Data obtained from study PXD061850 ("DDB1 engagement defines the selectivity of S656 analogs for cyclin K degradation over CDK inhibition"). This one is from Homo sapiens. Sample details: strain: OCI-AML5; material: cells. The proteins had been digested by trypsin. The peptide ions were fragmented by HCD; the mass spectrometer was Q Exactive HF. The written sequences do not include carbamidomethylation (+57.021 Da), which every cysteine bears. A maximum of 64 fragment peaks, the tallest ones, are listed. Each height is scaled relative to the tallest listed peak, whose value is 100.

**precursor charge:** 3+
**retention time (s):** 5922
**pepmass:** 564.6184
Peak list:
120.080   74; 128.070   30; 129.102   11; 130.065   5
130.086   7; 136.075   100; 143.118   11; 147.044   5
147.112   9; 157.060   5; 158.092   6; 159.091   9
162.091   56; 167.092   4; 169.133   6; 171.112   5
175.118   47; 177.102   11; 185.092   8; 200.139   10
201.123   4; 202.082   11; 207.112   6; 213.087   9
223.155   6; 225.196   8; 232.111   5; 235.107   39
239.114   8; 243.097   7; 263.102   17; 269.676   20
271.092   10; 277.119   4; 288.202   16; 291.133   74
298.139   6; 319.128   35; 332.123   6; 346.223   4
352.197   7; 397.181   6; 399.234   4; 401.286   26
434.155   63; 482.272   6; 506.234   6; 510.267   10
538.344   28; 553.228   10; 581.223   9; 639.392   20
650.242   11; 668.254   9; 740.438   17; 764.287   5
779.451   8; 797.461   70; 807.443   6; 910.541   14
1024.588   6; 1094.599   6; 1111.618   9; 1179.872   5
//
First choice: (+26.02)-YEDFSNLGTTHLLR, 90%
Mods: an acetaldehyde adduct on the N-terminus; Monoisotopic mass: 1690.8315 Da; Error: +1.1 ppm; Taxon: Homo sapiens; Observed mass: 1690.833 Da
Assignments: 136.075: Imm-Y; 120.080: Imm-F; 291.133: a2; 797.461: y7; 434.155: b3; 162.091: a1; 175.118: y1; 235.107: internal-FS; 319.128: b2; 538.344: y4; 401.286: y3; 639.392: y5; 269.676: y4++; 263.102: internal-DF; 740.438: y6; 288.202: y2; 910.541: y8; 202.082: internal-SN; 650.242: b5-H2O; 143.118: internal-LG-CO; 553.228: a4; 668.254: b5; 1111.618: y10; 581.223: b4; 239.114: internal-TH; 779.451: y7-H2O; 352.197: internal-THL; 158.092: y1-NH3; 207.112: internal-FS-CO; 1024.588: y9; 1094.599: y10-NH3; 397.181: internal-GTTH; 764.287: b6-H2O; 171.112: internal-LG; 399.234: y7++